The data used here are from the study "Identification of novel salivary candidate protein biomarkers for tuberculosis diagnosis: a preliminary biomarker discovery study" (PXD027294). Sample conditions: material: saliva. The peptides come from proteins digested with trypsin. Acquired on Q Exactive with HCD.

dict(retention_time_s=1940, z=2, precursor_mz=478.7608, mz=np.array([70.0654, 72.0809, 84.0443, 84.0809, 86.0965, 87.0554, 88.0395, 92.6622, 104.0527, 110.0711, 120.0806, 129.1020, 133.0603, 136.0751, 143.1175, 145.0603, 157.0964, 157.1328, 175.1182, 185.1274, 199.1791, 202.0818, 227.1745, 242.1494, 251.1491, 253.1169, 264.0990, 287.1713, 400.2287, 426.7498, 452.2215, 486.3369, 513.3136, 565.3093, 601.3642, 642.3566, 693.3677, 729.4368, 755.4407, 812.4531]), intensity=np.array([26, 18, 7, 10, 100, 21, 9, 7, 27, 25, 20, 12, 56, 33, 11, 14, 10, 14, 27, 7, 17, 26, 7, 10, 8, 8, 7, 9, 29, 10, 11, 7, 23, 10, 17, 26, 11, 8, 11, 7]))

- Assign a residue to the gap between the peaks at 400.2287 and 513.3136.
  The gap equals 113.0849 and corresponds to leucine or isoleucine (L/I), which has a residue mass of 113.0841.

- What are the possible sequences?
  SGGLELPQR
Assignment confidence: secure

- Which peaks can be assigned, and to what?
  immonium P at 70.0654; immonium E-H2O at 84.0443; immonium L/I at 86.0965; b2 at 145.0603; y1 at 175.1182; b3 at 202.0818; y3 at 400.2287; y4 at 513.3136; y5 at 642.3566; y6 at 755.4407; y7 at 812.4531

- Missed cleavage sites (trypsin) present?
  No site was missed.

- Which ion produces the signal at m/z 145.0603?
  The identity of the m/z 145.0603 peak is b2: the first 2 residues (SG), charge 1+.

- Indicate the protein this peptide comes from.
  F-box only protein 50 (NCCRP1, Q6ZVX7), residues 81 to 89.